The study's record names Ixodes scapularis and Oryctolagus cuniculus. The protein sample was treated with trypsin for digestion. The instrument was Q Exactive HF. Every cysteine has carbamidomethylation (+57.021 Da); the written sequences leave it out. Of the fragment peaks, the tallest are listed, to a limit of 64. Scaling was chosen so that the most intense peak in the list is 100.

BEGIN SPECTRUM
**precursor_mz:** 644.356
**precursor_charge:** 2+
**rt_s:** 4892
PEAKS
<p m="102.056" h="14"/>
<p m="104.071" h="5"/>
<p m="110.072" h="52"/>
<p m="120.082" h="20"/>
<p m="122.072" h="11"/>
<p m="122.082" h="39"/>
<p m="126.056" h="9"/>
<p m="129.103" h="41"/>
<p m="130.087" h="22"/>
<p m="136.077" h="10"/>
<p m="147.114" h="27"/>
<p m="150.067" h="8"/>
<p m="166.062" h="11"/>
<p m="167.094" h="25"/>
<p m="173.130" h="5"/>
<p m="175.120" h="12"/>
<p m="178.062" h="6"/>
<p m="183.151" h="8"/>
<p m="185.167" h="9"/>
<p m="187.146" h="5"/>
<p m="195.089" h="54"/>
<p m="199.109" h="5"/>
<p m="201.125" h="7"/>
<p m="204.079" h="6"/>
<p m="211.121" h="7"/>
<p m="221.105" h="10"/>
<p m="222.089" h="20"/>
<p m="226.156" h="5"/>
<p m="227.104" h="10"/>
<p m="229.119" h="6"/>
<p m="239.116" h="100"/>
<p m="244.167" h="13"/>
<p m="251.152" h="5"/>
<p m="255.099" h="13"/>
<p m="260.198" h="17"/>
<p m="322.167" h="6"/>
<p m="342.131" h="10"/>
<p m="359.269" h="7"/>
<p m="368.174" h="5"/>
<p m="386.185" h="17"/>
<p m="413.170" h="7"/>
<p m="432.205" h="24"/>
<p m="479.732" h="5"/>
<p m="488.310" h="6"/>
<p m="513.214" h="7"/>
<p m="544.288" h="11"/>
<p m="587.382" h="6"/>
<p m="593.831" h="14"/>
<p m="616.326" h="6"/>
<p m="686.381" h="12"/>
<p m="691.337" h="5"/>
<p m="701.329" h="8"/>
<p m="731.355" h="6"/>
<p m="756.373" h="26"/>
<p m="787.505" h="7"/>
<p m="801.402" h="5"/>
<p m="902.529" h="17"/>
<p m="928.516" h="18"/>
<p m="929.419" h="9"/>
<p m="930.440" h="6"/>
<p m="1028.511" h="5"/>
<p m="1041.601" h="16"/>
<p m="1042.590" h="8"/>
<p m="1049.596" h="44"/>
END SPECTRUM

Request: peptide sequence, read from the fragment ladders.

Neutral precursor mass: 1286.697 Da, from m/z 644.356 at charge 2+.

y ions read from the C-terminal end; the starting point is water plus a proton (19.018):
y1 147.114: +128.096 = K
y2 260.198: +113.084 = L/I
y3 359.269: +99.071 = V
y4 488.310: +129.041 = E
y5 587.382: +99.072 = V
y7 787.505: +200.123 = possibly L/I + S, or T + V (order not shown)
y8 902.529: +115.024 = D
y9 1049.596: +147.067 = F
Delta (MH+ - last y): 238.11 = possibly H + T (order not shown)

b ions in order from the N-terminus, measured from a proton (1.007):
b2 239.116: +238.109 = possibly H + T (order not shown)
b3 386.185: +147.069 = F
b? 701.329: +315.144 = an unassigned stretch
b? 1028.511: +327.182 = an unassigned stretch
Interval from the last b ion to the full peptide (MH+ less H2O): 241.18 = possibly K + L/I (order not shown)

That gives (238.109 Da)FD(200.123 Da)VEVLK; these steps do not settle the rest. Each L may be isoleucine.

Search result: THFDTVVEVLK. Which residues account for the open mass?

238.109 = TH (calculated 238.107)
200.123 = TV (calculated 200.116)
The peptide's calculated mass is 1286.687 Da.

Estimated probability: 99%
Peak annotations: 102.056 (E immonium), 110.072 (H immonium), 120.082 (F immonium), 129.103 (y1-H2O), 130.087 (y1-NH3), 147.114 (y1), 173.130 (int. TV-CO), 201.125 (int. TV), 211.121 (a2), 221.105 (b2-H2O), 229.119 (int. VE), 239.116 (b2), 260.198 (y2), 359.269 (y3), 368.174 (b3-H2O), 386.185 (b3), 488.310 (y4), 587.382 (y5), 593.831 (y10^2), 701.329 (b6), 787.505 (y7), 902.529 (y8), 1028.511 (b9), 1049.596 (y9)